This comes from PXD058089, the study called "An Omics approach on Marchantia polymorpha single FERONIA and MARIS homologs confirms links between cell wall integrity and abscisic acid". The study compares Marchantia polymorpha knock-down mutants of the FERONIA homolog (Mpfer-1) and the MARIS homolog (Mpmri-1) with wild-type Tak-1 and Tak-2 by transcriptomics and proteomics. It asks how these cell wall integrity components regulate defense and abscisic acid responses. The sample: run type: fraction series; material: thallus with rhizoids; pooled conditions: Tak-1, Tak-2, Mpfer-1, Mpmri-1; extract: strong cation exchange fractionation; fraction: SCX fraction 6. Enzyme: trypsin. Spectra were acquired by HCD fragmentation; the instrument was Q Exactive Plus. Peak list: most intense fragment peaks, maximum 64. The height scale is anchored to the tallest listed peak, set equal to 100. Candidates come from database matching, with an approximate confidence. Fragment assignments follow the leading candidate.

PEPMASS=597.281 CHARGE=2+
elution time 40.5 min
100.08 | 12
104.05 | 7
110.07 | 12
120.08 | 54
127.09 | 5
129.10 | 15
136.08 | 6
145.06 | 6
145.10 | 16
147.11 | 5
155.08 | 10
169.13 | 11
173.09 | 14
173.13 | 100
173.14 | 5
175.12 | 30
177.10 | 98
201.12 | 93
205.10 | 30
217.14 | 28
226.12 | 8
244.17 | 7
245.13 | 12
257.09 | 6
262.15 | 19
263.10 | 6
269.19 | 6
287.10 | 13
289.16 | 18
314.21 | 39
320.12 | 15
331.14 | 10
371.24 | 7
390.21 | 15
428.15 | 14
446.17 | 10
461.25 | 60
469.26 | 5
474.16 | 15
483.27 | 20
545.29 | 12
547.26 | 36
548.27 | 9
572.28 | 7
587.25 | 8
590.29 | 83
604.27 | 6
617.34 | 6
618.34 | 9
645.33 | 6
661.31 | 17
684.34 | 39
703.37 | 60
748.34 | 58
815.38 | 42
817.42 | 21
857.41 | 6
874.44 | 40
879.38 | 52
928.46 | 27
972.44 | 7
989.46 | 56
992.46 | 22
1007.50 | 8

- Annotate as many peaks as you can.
  y1 at 175.12, y2 at 262.15, y3 at 390.21, y4 at 461.25, y5 at 590.29, y6 at 703.37, y7 at 817.42, y8 at 874.44, y9 at 989.46, b2 at 205.10, b3 at 320.12, b6 at 604.27, y5-H2O at 572.28, y8-NH3 at 857.41, y9-NH3 at 972.44, b5-NH3 at 474.16, b6-NH3 at 587.25, a2 at 177.10, internal-FD at 263.10, internal-DGN at 287.10, imm F at 120.08

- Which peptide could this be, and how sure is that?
  GFDGNLEAQSR, probability 0.99

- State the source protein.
  RNA-polymerase II-associated protein 3-like C-terminal domain-containing protein (AXG93_1162s1190, A0A176WRS1), residues 463 to 473 (shared; other genes: 1).